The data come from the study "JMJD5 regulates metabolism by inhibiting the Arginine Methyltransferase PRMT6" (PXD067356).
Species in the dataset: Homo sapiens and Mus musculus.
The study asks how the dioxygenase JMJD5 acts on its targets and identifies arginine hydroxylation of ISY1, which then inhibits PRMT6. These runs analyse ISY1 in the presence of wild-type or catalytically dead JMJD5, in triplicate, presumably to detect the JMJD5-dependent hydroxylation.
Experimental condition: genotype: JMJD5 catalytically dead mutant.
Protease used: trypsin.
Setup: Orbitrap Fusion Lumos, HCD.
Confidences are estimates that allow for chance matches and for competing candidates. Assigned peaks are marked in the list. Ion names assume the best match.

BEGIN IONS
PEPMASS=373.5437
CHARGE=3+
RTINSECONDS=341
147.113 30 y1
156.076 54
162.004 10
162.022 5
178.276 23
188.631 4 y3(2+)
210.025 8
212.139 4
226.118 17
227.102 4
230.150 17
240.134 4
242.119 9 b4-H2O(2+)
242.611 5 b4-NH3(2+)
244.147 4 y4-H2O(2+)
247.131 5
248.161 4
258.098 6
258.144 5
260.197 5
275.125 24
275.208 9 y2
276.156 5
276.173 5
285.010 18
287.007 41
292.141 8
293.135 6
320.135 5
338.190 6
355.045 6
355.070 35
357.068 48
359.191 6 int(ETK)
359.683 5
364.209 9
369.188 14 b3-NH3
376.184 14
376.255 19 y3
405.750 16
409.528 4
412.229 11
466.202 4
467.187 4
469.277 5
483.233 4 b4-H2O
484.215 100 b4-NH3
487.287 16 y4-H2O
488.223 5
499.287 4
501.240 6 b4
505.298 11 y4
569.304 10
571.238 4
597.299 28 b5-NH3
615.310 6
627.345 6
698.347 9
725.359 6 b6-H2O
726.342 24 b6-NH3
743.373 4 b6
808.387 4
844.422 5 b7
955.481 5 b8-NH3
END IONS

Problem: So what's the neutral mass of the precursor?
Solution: Subtract 1.00728 from the m/z and multiply the result by 3: 1117.609 Da.

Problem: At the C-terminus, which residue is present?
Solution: Lysine [K].

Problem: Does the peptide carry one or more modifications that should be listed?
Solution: Negative.

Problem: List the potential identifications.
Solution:
#1 QTRDLETKK - 99%

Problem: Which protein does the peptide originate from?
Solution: Plakophilin-2 (PKP2, Q99959, Homo sapiens), residues 448 to 456 (other genes whose proteins hold it: 1).

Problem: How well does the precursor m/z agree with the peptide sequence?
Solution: The calculated value is m/z 373.5437, and the resulting error is +0.1 ppm.